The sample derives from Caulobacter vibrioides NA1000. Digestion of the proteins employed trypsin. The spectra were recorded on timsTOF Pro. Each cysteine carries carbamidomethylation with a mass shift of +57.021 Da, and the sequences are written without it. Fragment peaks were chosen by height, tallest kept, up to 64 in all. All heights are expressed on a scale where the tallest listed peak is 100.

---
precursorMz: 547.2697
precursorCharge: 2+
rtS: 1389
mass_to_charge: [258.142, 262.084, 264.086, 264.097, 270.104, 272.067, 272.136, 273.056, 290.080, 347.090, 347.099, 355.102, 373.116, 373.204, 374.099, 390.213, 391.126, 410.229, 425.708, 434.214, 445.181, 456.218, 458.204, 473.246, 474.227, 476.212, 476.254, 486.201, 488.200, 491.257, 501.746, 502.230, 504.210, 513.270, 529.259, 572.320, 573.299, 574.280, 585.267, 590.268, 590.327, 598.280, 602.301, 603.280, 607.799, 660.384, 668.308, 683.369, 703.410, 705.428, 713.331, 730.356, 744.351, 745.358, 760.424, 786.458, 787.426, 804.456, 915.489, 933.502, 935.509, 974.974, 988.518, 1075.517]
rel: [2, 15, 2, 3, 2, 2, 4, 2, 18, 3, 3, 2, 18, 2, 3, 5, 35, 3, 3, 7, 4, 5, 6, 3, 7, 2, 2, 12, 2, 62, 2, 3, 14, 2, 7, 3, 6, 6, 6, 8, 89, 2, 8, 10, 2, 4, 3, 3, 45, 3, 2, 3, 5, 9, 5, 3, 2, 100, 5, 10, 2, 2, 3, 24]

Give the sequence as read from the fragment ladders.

Charge 2+ and m/z 547.2697 put the neutral mass of the precursor at 1092.525 Da.

We read the y series from the C-terminus, starting from water plus a proton (19.018):
y? 390.213: +371.195 = an unread stretch
y? 491.257: +101.044 = T
y? 590.327: +99.070 = V
y? 703.410: +113.083 = L/I
y? 804.456: +101.046 = T
y? 933.502: +129.046 = E
Going from the last y ion to the whole peptide (MH+): 160.03 = C(+57.02)

The b ions, taken from the N-terminus, build up from a proton (1.007):
b2 290.080: +289.073 = possibly C(+57.02) + E (order not shown)
b3 391.126: +101.046 = T
b4 504.210: +113.084 = L/I
b5 603.280: +99.070 = V

So far the sequence reads CETLVT<371.195>, with masses in place of the unread parts. L is written for L/I.

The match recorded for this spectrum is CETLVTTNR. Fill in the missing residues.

TNR weighs 371.192, for the gap of 371.195.
Whole peptide: calculated 1092.523 Da, measured 1092.525.

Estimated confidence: very strong
Annotation: a2 at 262.084; b2-H2O at 272.067; y2-NH3 at 272.136; b2 at 290.080; b3-H2O at 373.116; y3 at 390.213; b3 at 391.126; y4-H2O at 473.246; y4-NH3 at 474.227; b4-H2O at 486.201; y4 at 491.257; b4 at 504.210; y5-H2O at 572.320; y5-NH3 at 573.299; b5-H2O at 585.267; y5 at 590.327; b5 at 603.280; y6 at 703.410; y7-NH3 at 787.426; y7 at 804.456; y8-H2O at 915.489; y8 at 933.502